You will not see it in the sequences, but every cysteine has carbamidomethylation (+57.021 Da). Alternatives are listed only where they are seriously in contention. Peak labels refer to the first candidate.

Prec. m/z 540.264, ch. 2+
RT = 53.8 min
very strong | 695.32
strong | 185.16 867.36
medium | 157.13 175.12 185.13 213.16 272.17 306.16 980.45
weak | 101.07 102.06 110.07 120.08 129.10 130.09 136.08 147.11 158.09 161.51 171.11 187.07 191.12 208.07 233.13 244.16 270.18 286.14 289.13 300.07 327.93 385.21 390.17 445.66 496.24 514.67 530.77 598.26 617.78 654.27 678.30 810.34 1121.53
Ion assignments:
175.12,y1 +R
306.16,y2 +M
598.26,y4 +YE
695.32,y5 +P
810.34,y6 +D
867.36,y7 +G
980.45,y8 +L
213.16,b2 +VL
270.18,b3 +G
385.21,b4 +D
158.09,y1-NH3
289.13,y2-NH3
678.30,y5-NH3
185.16,a2
171.11,int(LG)
286.14,int(LGD)
390.17,int(PYE)
102.06,imm. E
136.08,imm. Y
Sequence: VLGDPYEMR 0.99
Explained intensity: 69%
Bond coverage: 7 of 8
From protein: Dynein heavy chain at 16F (Dhc16F, Q9VWZ3)
Order not fixed by the main ion series: Y6-E7

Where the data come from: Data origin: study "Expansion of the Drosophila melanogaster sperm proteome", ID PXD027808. The sample material stems from Drosophila melanogaster. The digestion used trypsin. Measured on Q Exactive.